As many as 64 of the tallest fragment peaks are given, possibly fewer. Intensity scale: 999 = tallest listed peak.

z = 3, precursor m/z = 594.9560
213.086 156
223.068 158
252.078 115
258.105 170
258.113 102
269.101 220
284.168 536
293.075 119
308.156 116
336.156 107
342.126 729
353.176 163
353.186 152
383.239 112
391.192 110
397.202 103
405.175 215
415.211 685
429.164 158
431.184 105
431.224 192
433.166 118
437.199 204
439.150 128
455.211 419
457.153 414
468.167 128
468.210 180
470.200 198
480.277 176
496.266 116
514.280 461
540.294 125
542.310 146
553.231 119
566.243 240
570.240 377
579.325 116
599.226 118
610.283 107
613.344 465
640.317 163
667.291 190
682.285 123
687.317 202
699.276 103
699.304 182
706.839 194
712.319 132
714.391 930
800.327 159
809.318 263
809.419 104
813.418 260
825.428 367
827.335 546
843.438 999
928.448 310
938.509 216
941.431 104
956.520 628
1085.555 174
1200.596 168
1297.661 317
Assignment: EQLDPDELETVVMHK - confident, 99%
PTMs: none
Share of listed intensity explained: 62%
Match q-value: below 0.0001
Measured neutral mass: 1781.846 Da
Order not shown by the fragments: E1-Q2, H14-K15
Labelled peaks: int DP = 213.086 | b2 = 258.105 | y2 = 284.168 | int PDE = 342.126 | b3-H2O = 353.186 | y3-H2O = 397.202 | y3 = 415.211 | int PDEL = 455.211 | int DPDE = 457.153 | b4-H2O = 468.210 | y4-H2O = 496.266 | y4 = 514.280 | b5-NH3 = 566.243 | y5 = 613.344 | y11-H2O++ = 640.317 | y12++ = 706.839 | y6 = 714.391 | b7-H2O = 809.318 | y7-H2O = 825.428 | b7 = 827.335 | y7 = 843.438 | y8-H2O = 938.509 | y8 = 956.520 | y9 = 1085.555 | y10 = 1200.596 | y11 = 1297.661

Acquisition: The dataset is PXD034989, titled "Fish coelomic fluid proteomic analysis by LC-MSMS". Proteolytic enzyme: trypsin. Acquired on timsTOF Pro.